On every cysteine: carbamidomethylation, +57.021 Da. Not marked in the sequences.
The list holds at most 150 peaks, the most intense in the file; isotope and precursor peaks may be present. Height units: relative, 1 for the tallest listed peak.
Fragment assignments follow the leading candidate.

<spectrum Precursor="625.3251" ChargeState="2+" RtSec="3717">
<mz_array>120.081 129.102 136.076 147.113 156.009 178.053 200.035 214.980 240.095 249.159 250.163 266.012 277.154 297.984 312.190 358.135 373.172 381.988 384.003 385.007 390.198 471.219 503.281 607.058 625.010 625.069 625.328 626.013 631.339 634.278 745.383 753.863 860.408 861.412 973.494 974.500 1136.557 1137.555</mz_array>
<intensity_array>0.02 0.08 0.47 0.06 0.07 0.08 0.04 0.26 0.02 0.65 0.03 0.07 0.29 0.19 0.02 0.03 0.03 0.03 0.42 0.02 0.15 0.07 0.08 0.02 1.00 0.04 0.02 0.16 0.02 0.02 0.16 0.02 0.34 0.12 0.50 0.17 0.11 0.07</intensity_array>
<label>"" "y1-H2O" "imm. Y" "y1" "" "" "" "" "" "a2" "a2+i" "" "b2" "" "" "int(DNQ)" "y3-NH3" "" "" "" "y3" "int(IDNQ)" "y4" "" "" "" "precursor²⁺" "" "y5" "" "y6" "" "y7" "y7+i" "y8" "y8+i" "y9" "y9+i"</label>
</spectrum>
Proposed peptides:
- IYIDNQINEK (prob. 99%)
Modifications: none | Mass error: +0.5 ppm | Share of listed intensity explained: 58% | Bonds covered: 8 of 9 | Protein match: Ribonuclease J (rnj, B9L716) | Neutral mass: 1248.636 Da

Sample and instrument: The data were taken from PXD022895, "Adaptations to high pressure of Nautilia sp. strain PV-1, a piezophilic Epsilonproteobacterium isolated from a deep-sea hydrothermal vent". In terms of species, the sample is from Nautilia sp. PV-1. The sample: strain: PV-1; material: cells; genome: NZ_CP026530. Protein cleavage by trypsin. For these measurements the instrument was Q Exactive HF.